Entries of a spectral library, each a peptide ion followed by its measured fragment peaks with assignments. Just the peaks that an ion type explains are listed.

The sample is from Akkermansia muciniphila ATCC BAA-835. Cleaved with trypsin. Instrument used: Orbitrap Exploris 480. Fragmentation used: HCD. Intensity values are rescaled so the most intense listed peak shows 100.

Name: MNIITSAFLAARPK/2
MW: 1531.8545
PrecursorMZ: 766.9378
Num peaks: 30
104.053 17 immonium M
120.081 8 immonium F
129.102 22 y1-H2O
147.113 5 y1
187.144 4 int IT-CO
200.139 12 int NI-CO
215.139 7 int IT
228.134 7 int NI
229.064 6 b2-NH3
244.165 9 y2
246.090 100 b2
331.178 7 a3
341.218 4 int NII
359.174 73 b3
400.270 4 y3
471.309 8 y4
522.308 4 y10-H2O++
531.308 5 y10++
542.341 18 y5
573.308 5 b5
655.425 18 y6
802.495 34 y7
861.421 8 b8-NH3
960.563 45 y9
1044.586 6 y10-NH3
1061.609 100 y10
1174.693 46 y11
1287.782 8 y12
1288.775 8 y12 13C
1289.695 4 b12
Posterior probability: 99%

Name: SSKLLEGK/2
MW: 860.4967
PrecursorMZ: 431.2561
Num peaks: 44
101.107 2 immonium K
102.055 6 immonium E
129.102 100 y1-H2O
130.086 10 y1-NH3
147.076 19 a2
147.112 14 y1
175.071 12 b2
186.124 10 y2-H2O
187.108 3 y2-NH3
198.124 4 int SK-H2O
199.181 3 int LL-CO
204.134 54 y2
216.134 11 int SK
227.175 4 int LL
242.186 2 int KL
285.157 5 b3-H2O
303.167 8 b3
315.166 15 y3-H2O
333.177 19 y3
335.711 11 y6-NH3++
344.223 26 y6++
355.273 2 int KLL
356.219 2 int LLE
378.736 3 y7-H2O++
387.739 32 y7++
398.240 14 b4-H2O
416.250 23 b4
422.250 13 prec-H2O++
446.261 38 y4
484.314 5 int KLLE
501.342 2 a5
511.327 2 b5-H2O
529.337 8 b5
541.332 4 y5-H2O
559.345 74 y5
630.378 2 a6
640.364 4 b6-H2O
658.378 10 b6
669.431 3 y6-H2O
687.440 38 y6
697.388 2 b7-H2O
715.400 3 b7
756.462 2 y7-H2O
774.470 10 y7
Posterior probability: 99%

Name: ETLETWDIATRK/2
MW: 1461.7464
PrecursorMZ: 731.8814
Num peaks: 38
102.055 11 a1
129.102 30 y1-H2O
147.113 6 y1
159.090 5 immonium W
187.144 8 int TL-CO
203.103 14 a2
213.087 45 b2-H2O
215.139 9 int TL
231.097 34 b2
243.133 24 int LE
303.213 6 y2
326.171 45 b3-H2O
344.182 23 b3
403.160 6 int TWD
404.262 12 y3
455.213 12 b4-H2O
473.223 12 b4
475.298 44 y4
495.772 17 y8++
551.289 7 y9-H2O++
556.260 18 b5-H2O
560.293 11 y9++
574.268 5 b5
588.383 49 y5
607.829 5 y10-H2O++
608.331 5 y10-H2O++ 13C
616.835 25 y10++
667.360 10 y11++
703.410 70 y6
722.876 35 prec-H2O++
723.375 51 prec-H2O++ 13C
889.489 81 y7
972.526 11 y8-H2O
973.509 10 y8-NH3
990.537 100 y8
1101.569 13 y9-H2O
1119.579 59 y9
1232.662 23 y10
Posterior probability: 99%

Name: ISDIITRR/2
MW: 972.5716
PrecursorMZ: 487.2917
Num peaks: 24
112.087 9 immonium R-NH3
173.128 13 a2
175.119 58 y1
201.123 15 b2
273.176 10 y4++
298.139 7 b3-H2O
316.150 20 b3
329.721 100 y5++
387.235 18 y6++
401.237 9 a4
415.240 11 y3-NH3
429.233 9 b4
430.751 46 y7++
432.267 14 y3
478.288 51 prec-H2O++
528.328 19 y4-NH3
545.354 13 y4
641.410 9 y5-NH3
658.436 7 y5
756.436 23 y6-NH3
773.462 14 y6
799.467 20 b7
843.469 44 y7-NH3
860.496 22 y7
Posterior probability: 99%